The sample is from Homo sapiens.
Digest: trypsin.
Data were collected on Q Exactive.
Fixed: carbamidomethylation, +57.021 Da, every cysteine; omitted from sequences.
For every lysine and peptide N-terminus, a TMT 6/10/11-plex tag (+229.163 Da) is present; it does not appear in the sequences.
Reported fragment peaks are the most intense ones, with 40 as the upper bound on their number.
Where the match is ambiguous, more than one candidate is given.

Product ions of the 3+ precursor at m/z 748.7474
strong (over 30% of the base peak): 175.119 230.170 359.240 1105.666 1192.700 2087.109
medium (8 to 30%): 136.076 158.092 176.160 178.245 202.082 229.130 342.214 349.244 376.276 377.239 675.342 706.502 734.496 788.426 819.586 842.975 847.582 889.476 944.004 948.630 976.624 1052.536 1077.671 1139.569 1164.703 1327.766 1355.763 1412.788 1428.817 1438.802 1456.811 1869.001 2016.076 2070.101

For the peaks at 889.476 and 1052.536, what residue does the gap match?
The residue mass of tyrosine (Y) is 163.063, which matches the gap of 163.060.

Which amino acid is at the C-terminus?
R = arginine.

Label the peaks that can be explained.
y1 at 175.119 | y3 at 359.240 | y6 at 675.342 | y7 at 788.426 | y8 at 889.476 | y9 at 1052.536 | y10 at 1139.569 | b1 at 377.239 | b2 at 734.496 | b3 at 847.582 | b4 at 976.624 | b5 at 1105.666 | b6 at 1192.700 | b7 at 1355.763 | b8 at 1456.811 | b14 at 2070.101 | y1-NH3 at 158.092 | y2-NH3 at 229.130 | y3-NH3 at 342.214 | b8-H2O at 1438.802 | a1 at 349.244 | a2 at 706.502 | a3 at 819.586 | a4 at 948.630 | a5 at 1077.671 | a6 at 1164.703 | a7 at 1327.766 | a8 at 1428.817 | internal NS at 202.082 | Imm-Y at 136.076 | tag ion at 230.170

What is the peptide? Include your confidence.
FKLEESYTLNSDLAR, probability 99%

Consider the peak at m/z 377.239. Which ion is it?
Identity of m/z 377.239: b1 - the first residue (F), charge 1+.

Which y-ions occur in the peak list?
y1, y3, y6, y7, y8, y9 and y10.

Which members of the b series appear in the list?
b1, b2, b3, b4, b5, b6, b7, b8 and b14.